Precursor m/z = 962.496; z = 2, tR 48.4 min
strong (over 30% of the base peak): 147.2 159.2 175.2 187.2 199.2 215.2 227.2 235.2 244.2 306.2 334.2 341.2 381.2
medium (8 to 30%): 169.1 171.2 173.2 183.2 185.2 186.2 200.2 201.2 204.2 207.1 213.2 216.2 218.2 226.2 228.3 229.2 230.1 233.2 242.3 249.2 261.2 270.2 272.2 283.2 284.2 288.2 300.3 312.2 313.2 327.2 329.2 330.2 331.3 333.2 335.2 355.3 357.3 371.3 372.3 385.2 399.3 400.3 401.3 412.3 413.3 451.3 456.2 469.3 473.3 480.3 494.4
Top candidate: FWITNGPDADTIIVYAK (0.90)
Calculated mass: 1922.9778 Da
Intensity explained: 20%
Bond coverage: 5 of 16
Observed mass: 1922.977 Da
Fragment matches:
334.2: b2
306.2: a2
159.2: immonium W
147.2: y1
381.2: y3
218.2: y2
480.3: y4

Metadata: Source species: Apis mellifera. Proteins were cut into peptides with trypsin. The spectra come from Orbitrap Exploris 240, and fragmentation was by HCD. Expect fragment mass errors of up to 0.5 m/z.